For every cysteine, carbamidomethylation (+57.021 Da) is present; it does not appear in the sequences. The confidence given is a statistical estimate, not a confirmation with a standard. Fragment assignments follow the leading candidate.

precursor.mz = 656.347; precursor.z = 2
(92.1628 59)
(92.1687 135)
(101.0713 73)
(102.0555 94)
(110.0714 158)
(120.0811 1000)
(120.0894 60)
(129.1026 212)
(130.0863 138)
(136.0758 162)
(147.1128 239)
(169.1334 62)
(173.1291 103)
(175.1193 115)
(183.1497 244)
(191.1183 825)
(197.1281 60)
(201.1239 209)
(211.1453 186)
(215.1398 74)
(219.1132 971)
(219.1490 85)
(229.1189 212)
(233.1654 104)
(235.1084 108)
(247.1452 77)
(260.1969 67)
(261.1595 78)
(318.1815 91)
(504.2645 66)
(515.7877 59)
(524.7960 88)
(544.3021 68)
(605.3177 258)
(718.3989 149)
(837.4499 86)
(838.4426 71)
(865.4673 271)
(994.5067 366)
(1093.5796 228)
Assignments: 147.1128 y1, 260.1969 y2, 504.2645 y4, 605.3177 y5, 718.3989 y6, 865.4673 y7, 994.5067 y8, 1093.5796 y9, 219.1132 b2, 318.1815 b3, 129.1026 y1-H2O, 130.0863 y1-NH3, 191.1183 a2, 197.1281 LT-H2O internal, 201.1239 VE-CO internal, 215.1398 LT internal, 219.1490 FV-CO internal, 229.1189 VE internal, 233.1654 FL-CO internal, 247.1452 FV internal, 261.1595 FL internal, 102.0555 imm E, 120.0811 imm F
What it could be:
1. AFVEFLTDEIK, 0.99
Modified residues: none | Theoretical neutral mass: 1310.6758 Da | Explained intensity: 76% | Backbone bonds with an ion: 8 of 10 | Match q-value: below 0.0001 | Observed mass: 1310.679 Da

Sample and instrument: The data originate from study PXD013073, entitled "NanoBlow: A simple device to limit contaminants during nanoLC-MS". Source organism: Mus musculus. Sample details: material: brain tryptic digest; dose: 100 ng peptide injected. The peptides result from digestion with trypsin. Instrument: Q Exactive, HCD.